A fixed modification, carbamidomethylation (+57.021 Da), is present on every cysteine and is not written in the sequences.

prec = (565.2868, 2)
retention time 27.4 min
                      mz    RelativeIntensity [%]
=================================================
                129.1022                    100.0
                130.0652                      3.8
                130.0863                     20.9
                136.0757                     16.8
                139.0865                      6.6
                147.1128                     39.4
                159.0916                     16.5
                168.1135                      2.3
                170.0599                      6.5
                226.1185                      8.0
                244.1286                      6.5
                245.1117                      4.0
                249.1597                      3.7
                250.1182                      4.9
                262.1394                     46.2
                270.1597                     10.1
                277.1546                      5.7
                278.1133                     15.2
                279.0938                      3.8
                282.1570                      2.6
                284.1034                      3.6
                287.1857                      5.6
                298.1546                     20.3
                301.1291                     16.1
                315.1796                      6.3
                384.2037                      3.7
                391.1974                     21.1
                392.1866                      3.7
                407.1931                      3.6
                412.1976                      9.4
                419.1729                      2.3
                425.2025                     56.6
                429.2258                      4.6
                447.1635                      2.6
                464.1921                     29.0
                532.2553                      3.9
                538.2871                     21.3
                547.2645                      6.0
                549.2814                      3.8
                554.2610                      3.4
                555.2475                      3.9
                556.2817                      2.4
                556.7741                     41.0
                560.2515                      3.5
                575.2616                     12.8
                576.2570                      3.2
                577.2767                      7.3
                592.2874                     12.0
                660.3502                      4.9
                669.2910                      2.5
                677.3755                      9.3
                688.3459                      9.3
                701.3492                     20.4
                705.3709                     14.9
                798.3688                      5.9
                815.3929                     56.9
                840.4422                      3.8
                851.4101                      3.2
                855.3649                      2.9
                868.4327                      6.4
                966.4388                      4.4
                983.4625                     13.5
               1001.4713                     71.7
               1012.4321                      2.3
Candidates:
1) KWNYIYDK, 99%
Mass error: -1.2 ppm | Share of listed intensity explained: 89% | Backbone bonds with an ion: 7 of 7 | Residues whose order the peaks leave open: none
Peaks accounted for: y1-18 = 129.1022, y1-17 = 130.0863, Y immonium = 136.0757, y1 = 147.1128, W immonium = 159.0916, y2-18 = 244.1286, y2-17 = 245.1117, internal YI-28 = 249.1597, internal NY-28 = 250.1182, y2 = 262.1394, internal YI = 277.1546, internal NY = 278.1133, a2 = 287.1857, b2-17 = 298.1546, internal WN = 301.1291, b2 = 315.1796, internal NYI = 391.1974, y3-18 = 407.1931, b3-17 = 412.1976, y3 = 425.2025, b3 = 429.2258, internal WNY = 464.1921, y4 = 538.2871, internal NYIY = 554.2610, internal YIYD = 555.2475, p-18^2 = 556.2817, p-17^2 = 556.7741, b4-17 = 575.2616, internal WNYI = 577.2767, b4 = 592.2874, a5 = 677.3755, b5-17 = 688.3459, y5 = 701.3492, b5 = 705.3709, y6-17 = 798.3688, y6 = 815.3929, a6 = 840.4422, b6-17 = 851.4101, b6 = 868.4327, b7-17 = 966.4388, b7 = 983.4625, y7 = 1001.4713

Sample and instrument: Recorded for this sample: run type: standard. The method of fragmentation was HCD. Material: synthetic peptides.